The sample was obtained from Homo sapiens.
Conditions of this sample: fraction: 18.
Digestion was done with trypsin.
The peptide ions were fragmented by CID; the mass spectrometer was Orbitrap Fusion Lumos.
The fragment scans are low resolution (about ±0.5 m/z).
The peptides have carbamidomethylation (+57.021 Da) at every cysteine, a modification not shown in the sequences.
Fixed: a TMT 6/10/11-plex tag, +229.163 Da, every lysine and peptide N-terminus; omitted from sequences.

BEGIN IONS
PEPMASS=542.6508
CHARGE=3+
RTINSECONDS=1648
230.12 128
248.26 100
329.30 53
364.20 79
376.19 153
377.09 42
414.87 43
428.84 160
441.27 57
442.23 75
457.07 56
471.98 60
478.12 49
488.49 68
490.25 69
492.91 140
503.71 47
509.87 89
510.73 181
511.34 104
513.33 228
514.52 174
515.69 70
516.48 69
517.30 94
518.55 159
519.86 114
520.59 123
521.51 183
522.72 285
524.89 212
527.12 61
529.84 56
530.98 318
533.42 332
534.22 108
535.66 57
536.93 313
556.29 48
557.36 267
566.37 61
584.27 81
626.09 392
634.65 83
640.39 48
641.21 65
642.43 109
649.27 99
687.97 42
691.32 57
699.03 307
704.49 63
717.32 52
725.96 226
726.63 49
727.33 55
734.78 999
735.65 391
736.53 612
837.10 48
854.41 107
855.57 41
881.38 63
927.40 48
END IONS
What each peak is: 329.30: b1 | 364.20: b4(2+) | 376.19: y1 | 377.09: y1 13C | 428.84: b5(2+) | 442.23: b2 | 492.91: b6(2+) | 513.33: y2 | 536.93: prec-H2O(3+) | 557.36: b7(2+) | 626.09: b8(2+) | 642.43: y3 | 649.27: y8(2+) | 727.33: b4
Peptide call: VLREEQEHK
Probability correct: 99%
Also possible: none close
PTMs: only the fixed ones
Precursor error: +0.2 ppm
Source protein: Condensin complex subunit 1 (NCAPD2, Q15021)
Residues: 954-962
Residues the ladder does not order: R3-E4